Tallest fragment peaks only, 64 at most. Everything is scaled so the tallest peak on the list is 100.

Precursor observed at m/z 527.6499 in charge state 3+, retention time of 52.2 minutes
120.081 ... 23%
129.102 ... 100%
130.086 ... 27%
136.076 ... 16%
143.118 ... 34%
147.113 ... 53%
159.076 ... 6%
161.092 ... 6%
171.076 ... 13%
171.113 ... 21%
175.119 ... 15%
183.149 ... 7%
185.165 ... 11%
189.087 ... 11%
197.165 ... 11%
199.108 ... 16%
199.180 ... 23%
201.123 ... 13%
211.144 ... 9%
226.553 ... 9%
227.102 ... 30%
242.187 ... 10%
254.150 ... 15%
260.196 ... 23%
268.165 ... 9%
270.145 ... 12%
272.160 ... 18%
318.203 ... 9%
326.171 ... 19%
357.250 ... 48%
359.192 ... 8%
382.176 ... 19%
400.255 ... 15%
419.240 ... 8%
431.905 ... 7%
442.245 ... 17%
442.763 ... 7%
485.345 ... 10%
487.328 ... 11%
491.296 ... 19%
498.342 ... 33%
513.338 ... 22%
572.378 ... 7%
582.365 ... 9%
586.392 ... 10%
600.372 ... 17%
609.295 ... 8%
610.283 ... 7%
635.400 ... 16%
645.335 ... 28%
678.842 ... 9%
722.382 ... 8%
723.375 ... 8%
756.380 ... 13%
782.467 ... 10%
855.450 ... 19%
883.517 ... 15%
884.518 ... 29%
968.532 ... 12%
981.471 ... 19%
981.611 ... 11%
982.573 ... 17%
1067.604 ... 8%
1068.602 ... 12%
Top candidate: KLSAISPNTT(-h2o)VNIIK
Probability: 0.45
Could also be: KLSAISPNT(-h2o)TVNIIK, 0.45
The fragments leave the site open.
Protein's organism: Fervidobacterium pennivorans
Interpreted peaks for the first candidate: y1-H2O 129.10, y1-NH3 130.09, y1 147.11, b2 242.19, int. LSA-H2O 254.15, y2 260.20, int. LSA 272.16, int. SAIS 359.19, b4 400.26, y8 2+ 442.76, a5 485.35, y4 487.33, b5 513.34, a6 572.38, b6-H2O 582.37, y5 586.39, b6 600.37, int. PNTT(-h2o)VN 609.30, y8 884.52, y10 1068.60

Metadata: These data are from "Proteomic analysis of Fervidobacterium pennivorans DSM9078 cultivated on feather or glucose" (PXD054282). Material from Fervidobacterium pennivorans DSM 9078 was analysed. Sample details: strain: DSM 9078; genome: CP003260. The digesting enzyme was trypsin. Spectrometer: Orbitrap Exploris 480.